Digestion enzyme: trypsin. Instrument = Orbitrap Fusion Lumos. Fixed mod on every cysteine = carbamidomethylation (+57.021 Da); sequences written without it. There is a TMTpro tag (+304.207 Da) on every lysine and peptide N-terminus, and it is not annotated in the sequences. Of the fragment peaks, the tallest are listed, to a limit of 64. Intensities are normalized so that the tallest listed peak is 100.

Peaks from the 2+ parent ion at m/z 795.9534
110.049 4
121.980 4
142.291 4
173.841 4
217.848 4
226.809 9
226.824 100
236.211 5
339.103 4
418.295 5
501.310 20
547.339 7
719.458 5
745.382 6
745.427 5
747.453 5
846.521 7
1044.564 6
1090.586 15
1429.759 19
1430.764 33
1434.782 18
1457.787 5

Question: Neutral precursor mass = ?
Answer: The value is 1589.892 Da, the product of (m/z − 1.00728) and 2.

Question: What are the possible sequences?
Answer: LESLVEDLVNR (confident)

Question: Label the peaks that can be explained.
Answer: 418.295 is b1 | 501.310 is y4 | 547.339 is b2 | 719.458 is a4 | 745.382 is y6 | 747.453 is b4 | 846.521 is b5 | 1044.564 is y9 | 1090.586 is b7

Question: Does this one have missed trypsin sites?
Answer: Zero.

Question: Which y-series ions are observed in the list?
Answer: y4, y6 and y9.